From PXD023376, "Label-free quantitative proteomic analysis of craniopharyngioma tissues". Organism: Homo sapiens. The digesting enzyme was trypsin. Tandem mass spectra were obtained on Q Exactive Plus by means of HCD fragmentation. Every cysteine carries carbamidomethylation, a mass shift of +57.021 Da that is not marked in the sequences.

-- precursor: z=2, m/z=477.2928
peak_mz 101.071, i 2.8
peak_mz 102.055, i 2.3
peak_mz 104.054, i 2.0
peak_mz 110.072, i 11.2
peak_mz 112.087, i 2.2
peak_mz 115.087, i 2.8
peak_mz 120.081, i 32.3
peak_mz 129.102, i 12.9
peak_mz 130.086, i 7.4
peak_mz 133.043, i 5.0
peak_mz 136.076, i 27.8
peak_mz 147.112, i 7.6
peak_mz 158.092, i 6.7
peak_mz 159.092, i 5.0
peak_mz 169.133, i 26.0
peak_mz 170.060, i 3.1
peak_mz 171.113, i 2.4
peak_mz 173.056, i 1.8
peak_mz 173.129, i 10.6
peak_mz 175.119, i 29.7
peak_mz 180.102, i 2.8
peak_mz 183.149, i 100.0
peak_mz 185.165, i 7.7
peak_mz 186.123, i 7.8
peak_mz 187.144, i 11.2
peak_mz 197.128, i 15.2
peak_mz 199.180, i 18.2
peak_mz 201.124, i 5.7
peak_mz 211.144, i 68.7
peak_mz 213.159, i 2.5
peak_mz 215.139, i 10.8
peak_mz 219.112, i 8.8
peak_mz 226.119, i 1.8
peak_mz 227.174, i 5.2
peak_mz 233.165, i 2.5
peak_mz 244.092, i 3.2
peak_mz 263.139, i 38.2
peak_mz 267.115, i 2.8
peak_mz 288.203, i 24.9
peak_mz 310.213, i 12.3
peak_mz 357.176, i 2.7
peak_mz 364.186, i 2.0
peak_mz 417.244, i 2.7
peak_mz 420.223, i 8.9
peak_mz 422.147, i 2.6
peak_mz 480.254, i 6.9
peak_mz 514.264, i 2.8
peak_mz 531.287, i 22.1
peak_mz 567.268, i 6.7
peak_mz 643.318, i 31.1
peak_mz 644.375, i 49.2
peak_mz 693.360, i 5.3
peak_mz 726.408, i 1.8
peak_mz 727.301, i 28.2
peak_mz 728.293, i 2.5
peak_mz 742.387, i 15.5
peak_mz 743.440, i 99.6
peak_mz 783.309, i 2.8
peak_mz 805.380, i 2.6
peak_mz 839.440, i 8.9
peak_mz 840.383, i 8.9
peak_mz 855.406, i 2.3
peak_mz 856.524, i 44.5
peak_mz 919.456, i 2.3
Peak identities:
175.119 → y1
288.203 → y2
417.244 → y3
531.287 → y4
644.375 → y5
743.440 → y6
856.524 → y7
211.144 → b2
310.213 → b3
158.092 → y1-17
514.264 → y4-17
726.408 → y6-17
183.149 → a2
185.165 → internal LV-28
213.159 → internal LV
244.092 → internal NE
357.176 → internal LNE
102.055 → E immonium
112.087 → R-17 immonium
Possible identities:
1. PLVLNEIR (99%)
Modified residues: none
Molecular formula: C43H76N12O12
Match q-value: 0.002
Taxon: Homo sapiens